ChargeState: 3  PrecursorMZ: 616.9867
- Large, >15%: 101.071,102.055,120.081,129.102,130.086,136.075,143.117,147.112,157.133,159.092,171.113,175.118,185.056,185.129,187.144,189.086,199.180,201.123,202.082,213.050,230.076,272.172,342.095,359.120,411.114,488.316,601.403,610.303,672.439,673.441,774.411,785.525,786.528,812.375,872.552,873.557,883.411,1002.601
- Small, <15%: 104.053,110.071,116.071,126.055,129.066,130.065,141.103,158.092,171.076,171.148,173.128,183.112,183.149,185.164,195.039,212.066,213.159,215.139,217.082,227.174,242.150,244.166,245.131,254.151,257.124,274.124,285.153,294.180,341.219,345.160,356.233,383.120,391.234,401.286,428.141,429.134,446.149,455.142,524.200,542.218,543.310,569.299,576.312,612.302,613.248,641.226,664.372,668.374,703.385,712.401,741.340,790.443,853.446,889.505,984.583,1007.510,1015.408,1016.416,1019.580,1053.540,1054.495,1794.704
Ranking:
* LAQQQVQGLAAMGQMFK 0.99
Mods: none; Monoisotopic mass: 1847.9386 Da; Precursor mass error: -0.2 ppm; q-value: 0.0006
Peaks accounted for:
120.081,F immonium
129.102,y1-H2O
147.112,y1
101.071,Q immonium
812.375,y7
157.133,a2
185.129,b2
883.411,y8
610.303,y5
130.086,y1-NH3
1019.580,b10-H2O
741.340,y6
853.446,b8
104.053,M immonium
569.299,b5
294.180,y2
668.374,b6
1053.540,y10
Apparently also in the isolation window: DNESLALSILR/2 at m/z 615.84, with y1 175.118, b2 230.076, b3 359.120, y3 401.286, b4 446.149, y4 488.316, y5 601.403, y6 672.439, y7 785.525, y8 872.552

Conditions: The protein sample was treated with trypsin for digestion. The mass spectrometer used for acquisition was Q Exactive HF.